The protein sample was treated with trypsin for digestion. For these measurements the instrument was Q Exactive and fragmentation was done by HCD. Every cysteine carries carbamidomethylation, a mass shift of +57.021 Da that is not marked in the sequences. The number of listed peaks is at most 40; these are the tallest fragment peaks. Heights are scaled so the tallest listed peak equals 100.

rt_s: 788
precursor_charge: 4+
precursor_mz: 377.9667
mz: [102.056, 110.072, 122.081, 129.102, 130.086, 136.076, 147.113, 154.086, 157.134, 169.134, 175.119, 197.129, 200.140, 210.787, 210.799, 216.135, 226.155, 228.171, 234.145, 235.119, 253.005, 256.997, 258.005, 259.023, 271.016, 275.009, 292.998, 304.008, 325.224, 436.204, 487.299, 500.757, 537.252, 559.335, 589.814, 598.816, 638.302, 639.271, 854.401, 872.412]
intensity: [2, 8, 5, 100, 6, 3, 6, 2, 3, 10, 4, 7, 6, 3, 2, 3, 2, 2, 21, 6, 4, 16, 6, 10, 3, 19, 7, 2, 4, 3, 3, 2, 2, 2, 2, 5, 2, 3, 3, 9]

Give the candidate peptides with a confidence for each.
LAKPVKPHTTSDSK
Assignment confidence: 99%
Also possible: none found

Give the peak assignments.
y1-H2O: 129.102
y2: 234.145
y8: 872.412
imm. H: 110.072
b4-NH3++: 197.129
y1: 147.113
y1-NH3: 130.086
y11++: 598.816
int. KPV: 325.224
a2: 157.134
y2-H2O: 216.135
y8-H2O: 854.401
y4: 436.204
int. PHTTSD: 639.271
y9++: 500.757
y11-H2O++: 589.814
y5: 537.252
y6: 638.302
int. PVKPH: 559.335

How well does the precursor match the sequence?
From the calculated m/z, 377.9662, an error of +1.2 ppm follows.

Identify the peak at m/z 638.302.
m/z 638.302 is labelled y6, which refers to the last 6 residues (TTSDSK), charge 1+.